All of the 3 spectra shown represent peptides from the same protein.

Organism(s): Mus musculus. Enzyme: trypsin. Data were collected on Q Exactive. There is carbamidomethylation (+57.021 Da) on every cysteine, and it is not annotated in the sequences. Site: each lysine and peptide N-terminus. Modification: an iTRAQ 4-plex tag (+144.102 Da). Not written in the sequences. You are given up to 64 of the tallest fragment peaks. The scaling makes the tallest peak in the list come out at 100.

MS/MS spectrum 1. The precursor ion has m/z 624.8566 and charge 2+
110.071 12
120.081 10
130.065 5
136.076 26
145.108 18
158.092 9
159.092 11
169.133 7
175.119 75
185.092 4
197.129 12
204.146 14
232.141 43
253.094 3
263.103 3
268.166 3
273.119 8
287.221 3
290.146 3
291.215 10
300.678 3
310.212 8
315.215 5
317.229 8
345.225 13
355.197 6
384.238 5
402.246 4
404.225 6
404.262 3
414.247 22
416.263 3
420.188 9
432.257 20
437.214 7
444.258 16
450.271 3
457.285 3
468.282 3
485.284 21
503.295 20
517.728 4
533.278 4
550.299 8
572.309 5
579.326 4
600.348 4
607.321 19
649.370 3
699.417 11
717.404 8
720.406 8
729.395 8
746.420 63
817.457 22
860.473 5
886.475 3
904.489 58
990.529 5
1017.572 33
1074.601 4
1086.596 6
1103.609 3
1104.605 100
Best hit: SISAPVIFDR
ID confidence: secure, 99%
Interpreted peaks:
175.119,y1
290.146,y2
437.214,y3
550.299,y4
649.370,y5
746.420,y6
817.457,y7
904.489,y8
1017.572,y9
232.141,b1
345.225,b2
432.257,b3
503.295,b4
600.348,b5
699.417,b6
1074.601,b9
158.092,y1-NH3
273.119,y2-NH3
420.188,y3-NH3
729.395,y6-NH3
886.475,y8-H2O
414.247,b3-H2O
485.284,b4-H2O
204.146,a1
317.229,a2
404.262,a3
169.133,int(PV-CO)
197.129,int(PV)
263.103,int(FD)
268.166,int(APV)
310.212,int(PVI)
355.197,int(SAPV)
572.309,int(PVIFD)
120.081,immonium F
145.108,tag ion

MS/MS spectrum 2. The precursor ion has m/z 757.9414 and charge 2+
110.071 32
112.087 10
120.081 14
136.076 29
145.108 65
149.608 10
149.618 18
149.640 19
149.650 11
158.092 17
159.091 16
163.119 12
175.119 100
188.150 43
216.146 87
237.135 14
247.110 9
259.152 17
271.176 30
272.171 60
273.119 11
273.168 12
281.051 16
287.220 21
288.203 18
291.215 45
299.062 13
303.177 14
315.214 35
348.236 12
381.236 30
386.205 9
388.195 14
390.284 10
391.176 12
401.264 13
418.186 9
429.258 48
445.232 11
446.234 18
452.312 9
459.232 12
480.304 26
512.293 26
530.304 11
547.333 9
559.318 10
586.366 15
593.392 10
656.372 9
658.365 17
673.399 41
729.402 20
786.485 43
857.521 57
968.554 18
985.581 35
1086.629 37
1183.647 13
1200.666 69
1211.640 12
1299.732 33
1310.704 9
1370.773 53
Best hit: AVNTQALSGAGILR
ID confidence: secure, 99%
Interpreted peaks:
175.119,y1
288.203,y2
586.366,y6
673.399,y7
786.485,y8
857.521,y9
985.581,y10
1086.629,y11
1200.666,y12
1299.732,y13
216.146,b1
315.214,b2
429.258,b3
530.304,b4
658.365,b5
729.402,b6
158.092,y1-NH3
271.176,y2-NH3
656.372,y7-NH3
968.554,y10-NH3
1183.647,y12-NH3
512.293,b4-H2O
188.150,a1
287.220,a2
401.264,a3
273.119,int(SGAG)
112.087,immonium R-NH3
145.108,tag ion

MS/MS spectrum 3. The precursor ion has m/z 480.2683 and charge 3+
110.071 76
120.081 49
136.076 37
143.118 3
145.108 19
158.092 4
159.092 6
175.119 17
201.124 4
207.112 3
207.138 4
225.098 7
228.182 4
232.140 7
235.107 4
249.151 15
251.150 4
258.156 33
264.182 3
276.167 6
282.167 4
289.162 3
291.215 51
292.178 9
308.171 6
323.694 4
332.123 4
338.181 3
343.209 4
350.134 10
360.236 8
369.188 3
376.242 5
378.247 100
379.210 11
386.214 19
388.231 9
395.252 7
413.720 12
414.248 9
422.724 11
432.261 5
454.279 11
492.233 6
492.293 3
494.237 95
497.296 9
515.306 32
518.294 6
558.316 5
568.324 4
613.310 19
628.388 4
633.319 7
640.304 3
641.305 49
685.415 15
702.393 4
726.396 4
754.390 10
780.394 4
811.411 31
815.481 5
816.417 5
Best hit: FSDFLGLHSK
ID confidence: secure, 99%
Interpreted peaks:
291.215,y1
378.247,y2
515.306,y3
258.156,y3++
628.388,y4
685.415,y5
343.209,y5++
292.178,b1
379.210,b2
494.237,b3
641.305,b4
754.390,b5
811.411,b6
360.236,y2-H2O
497.296,y3-H2O
249.151,y3-H2O++
264.182,a1
613.310,a4
726.396,a5
225.098,int(HS)
251.150,int(LH)
308.171,int(GLH)
332.123,int(SDF-H2O)
338.181,int(LHS)
350.134,int(SDF)
110.071,immonium H
120.081,immonium F
145.108,tag ion

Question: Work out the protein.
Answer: Sorting nexin-2 (Snx2, Q9CWK8).

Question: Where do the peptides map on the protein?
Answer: SISAPVIFDR (117-126), FSDFLGLHSK (184-193), AVNTQALSGAGILR (270-283).

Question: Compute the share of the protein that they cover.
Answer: Residue count: 34 covered of 519 total (7%).